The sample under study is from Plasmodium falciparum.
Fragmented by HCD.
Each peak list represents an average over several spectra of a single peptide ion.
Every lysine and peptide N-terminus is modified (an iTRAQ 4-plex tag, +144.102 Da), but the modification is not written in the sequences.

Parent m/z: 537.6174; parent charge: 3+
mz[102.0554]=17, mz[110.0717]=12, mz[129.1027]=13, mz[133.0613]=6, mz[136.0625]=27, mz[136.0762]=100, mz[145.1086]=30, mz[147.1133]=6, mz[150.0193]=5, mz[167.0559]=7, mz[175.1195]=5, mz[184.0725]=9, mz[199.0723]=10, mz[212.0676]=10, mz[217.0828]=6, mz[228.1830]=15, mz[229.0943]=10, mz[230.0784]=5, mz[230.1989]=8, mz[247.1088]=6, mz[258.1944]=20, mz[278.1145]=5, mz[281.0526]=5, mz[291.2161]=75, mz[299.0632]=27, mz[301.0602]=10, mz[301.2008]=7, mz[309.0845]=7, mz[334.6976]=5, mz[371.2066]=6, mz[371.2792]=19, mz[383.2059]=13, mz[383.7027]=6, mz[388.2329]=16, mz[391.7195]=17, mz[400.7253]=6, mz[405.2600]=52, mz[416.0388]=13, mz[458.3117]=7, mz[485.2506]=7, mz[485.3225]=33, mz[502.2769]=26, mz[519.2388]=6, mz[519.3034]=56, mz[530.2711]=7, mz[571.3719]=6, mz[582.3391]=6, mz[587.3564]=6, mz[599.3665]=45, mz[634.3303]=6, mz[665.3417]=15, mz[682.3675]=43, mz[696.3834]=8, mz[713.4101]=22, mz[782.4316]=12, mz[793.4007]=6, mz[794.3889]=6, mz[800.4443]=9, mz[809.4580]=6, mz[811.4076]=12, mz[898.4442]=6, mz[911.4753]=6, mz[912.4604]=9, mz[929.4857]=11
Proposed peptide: LLNNNSEYNNK (confidence 99%)
Mods: only the fixed ones | Molecular formula: C63[13C]6H111N19[15N]2O23 | Calculated mass: 1609.8304 Da
Fragment ions: 291.2161 is y1, 405.2600 is y2, 519.3034 is y3, 682.3675 is y4, 811.4076 is y5, 898.4442 is y6, 258.1944 is b1, 371.2792 is b2, 485.3225 is b3, 599.3665 is b4, 713.4101 is b5, 800.4443 is b6, 929.4857 is b7, 388.2329 is y2-NH3, 502.2769 is y3-NH3, 665.3417 is y4-NH3, 793.4007 is y5-H2O, 794.3889 is y5-NH3, 582.3391 is b4-NH3, 696.3834 is b5-NH3, 782.4316 is b6-H2O, 911.4753 is b7-H2O, 912.4604 is b7-NH3, 230.1989 is a1, 571.3719 is a4, 199.0723 is int(SE-H2O), 217.0828 is int(SE), 229.0943 is int(NN), 278.1145 is int(YN), 102.0554 is E immonium, 136.0762 is Y immonium, 145.1086 is tag ion